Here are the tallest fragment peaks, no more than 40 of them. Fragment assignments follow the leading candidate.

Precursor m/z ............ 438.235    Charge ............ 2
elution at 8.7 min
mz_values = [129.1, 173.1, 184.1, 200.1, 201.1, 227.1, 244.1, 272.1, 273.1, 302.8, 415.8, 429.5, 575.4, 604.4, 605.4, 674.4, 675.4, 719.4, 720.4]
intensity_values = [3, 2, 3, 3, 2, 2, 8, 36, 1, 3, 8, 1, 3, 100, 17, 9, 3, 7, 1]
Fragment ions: 604.4 y5 | 302.8 y5^2 | 719.4 y6 | 272.1 b2 | 244.1 a2 | 605.4 y5 13C | 720.4 y6 13C
Interpretation: [+57.0215]-VDPVNFK
Probability correct: 40%

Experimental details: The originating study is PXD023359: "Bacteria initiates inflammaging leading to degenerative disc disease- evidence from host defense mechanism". organism=Homo sapiens. Experimental condition: clinical group: herniated disc. The sample was digested using trypsin. Acquisition details: instrument LTQ Orbitrap Velos, fragmentation CID. Expect fragment mass errors of up to 0.5 m/z.